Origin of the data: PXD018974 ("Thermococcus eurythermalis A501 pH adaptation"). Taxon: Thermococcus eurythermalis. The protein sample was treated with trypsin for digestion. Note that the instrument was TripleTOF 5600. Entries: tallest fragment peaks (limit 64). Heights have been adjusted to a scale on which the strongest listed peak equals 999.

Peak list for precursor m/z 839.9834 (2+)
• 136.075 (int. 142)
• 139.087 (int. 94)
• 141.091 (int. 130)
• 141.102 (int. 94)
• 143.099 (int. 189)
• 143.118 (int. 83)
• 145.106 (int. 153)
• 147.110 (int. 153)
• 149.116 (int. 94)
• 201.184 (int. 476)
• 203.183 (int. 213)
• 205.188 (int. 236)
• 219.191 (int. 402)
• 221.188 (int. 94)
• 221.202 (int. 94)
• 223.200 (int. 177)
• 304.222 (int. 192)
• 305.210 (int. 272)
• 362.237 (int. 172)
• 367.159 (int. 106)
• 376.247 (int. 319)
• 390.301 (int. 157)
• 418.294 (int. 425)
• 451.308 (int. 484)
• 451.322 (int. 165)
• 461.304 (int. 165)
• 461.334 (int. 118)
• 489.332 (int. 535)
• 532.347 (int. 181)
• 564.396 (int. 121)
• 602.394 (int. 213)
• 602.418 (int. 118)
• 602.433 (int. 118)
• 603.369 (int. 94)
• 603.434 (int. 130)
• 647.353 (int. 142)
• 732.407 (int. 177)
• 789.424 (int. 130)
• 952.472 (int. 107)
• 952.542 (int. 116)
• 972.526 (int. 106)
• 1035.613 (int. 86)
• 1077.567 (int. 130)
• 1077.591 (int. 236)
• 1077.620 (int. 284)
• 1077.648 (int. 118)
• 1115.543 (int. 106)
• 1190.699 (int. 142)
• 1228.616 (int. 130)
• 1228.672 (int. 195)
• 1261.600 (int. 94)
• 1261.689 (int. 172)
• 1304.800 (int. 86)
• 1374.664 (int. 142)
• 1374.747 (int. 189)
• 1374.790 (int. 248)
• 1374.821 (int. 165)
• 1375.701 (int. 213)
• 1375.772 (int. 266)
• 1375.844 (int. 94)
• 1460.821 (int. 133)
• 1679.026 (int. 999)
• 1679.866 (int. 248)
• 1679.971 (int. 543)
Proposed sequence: (itraq8)-INAEGYYLK(itraq8) (confidence 0.99)
PTMs: an iTRAQ 8-plex tag on the N-terminus and an iTRAQ 8-plex tag on K9; Formula: C64[13C]14H123N17[15N]2O21; Calculated monoisotopic mass: 1677.9551 Da; Matched intensity: 19%; Cleavages seen: 8 of 8; From protein: Hydrogenase (TEU_06140, A0A097QU09); Position in protein: 549-557; Neutral mass: 1677.952 Da
Marked peaks:
451.322 → y1
564.396 → y2
1261.689 → y8
418.294 → b1
532.347 → b2
603.369 → b3
732.407 → b4
789.424 → b5
952.472 → b6
1115.543 → b7
1228.672 → b8
390.301 → a1
136.075 → immonium Y
305.210 → whole tag